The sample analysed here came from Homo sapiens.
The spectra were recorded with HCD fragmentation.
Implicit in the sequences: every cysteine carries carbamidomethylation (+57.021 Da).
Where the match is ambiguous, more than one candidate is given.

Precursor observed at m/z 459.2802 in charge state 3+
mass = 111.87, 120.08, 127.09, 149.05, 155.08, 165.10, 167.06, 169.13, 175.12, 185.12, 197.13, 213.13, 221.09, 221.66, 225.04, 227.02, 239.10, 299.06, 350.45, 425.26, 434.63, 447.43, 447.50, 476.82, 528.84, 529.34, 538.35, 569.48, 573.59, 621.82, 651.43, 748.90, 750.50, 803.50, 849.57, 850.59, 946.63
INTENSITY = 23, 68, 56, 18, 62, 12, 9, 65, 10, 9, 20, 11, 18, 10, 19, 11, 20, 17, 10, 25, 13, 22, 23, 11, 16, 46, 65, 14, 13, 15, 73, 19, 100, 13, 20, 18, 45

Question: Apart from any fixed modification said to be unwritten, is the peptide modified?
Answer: Modifications to report: none.

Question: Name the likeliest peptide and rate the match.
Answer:
1) GPFQPVVLLHIR | confident, 99%

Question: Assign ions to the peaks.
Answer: 175.12 y1, 425.26 y3, 213.13 y3²⁺, 538.35 y4, 651.43 y5, 750.50 y6, 849.57 y7, 946.63 y8, 155.08 b2, 529.34 y9-NH3²⁺, 127.09 a2, 169.13 int(PV-CO), 197.13 int(PV), 120.08 F immonium

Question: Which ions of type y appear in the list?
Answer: y1, y3, y4, y5, y6, y7 and y8.

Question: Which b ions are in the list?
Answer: b2.